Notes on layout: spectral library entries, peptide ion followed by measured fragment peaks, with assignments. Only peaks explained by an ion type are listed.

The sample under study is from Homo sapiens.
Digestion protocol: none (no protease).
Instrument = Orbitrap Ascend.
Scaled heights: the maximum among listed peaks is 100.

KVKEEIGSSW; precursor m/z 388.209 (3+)
159.09	100	imm(W)
187.09	8	y1-H2O
205.10	17	y1
228.17	5	b2
292.13	6	y2
467.30	3	b4-H2O
597.33	4	b5-NH3
614.35	9	b5
699.44	19	a6
727.43	6	b6
784.45	5	b7
853.48	6	b8-H2O
871.49	6	b8
Certainty: 99%

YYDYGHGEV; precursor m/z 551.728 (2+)
110.07	3	imm(H)
136.08	100	imm(Y)
212.10	4	y4-H2O 2+
299.14	43	a2
358.15	2	int(YGH)
441.21	7	y4
442.16	3	b3
473.18	5	int(DYGH)
498.23	4	y5
661.29	11	y6
758.31	8	y7-H2O
776.32	36	y7
939.38	25	y8
Certainty: 99%

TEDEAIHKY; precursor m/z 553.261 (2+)
110.07	6	imm(H)
136.08	4	imm(Y)
182.08	4	y1
203.10	40	a2
213.09	3	b2-H2O
217.08	4	int(ED-CO)
227.07	2	int(ED-H2O)
231.10	21	b2
245.08	5	int(ED)
251.15	2	int(IH)
266.16	15	int(HK)
293.15	2	y2-NH3
310.18	15	y2
316.11	5	int(DEA)
322.19	2	int(AIH)
328.11	3	b3-H2O
346.13	8	b3
371.70	1	y6-H2O 2+
447.24	22	y3
450.28	2	int(AIHK)
451.23	2	int(EAIH)
457.16	1	b4-H2O
475.17	2	b4
528.19	2	b5-H2O
546.21	4	b5
560.32	6	y4
631.36	10	y5
641.28	2	b6-H2O
742.39	4	y6-H2O
760.40	10	y6
796.35	2	b7
857.41	3	y7-H2O
875.43	80	y7
906.43	2	b8-H2O
924.45	5	b8
986.46	14	y8-H2O
1004.47	19	y8
1105.52	100	precursor
Certainty: 99%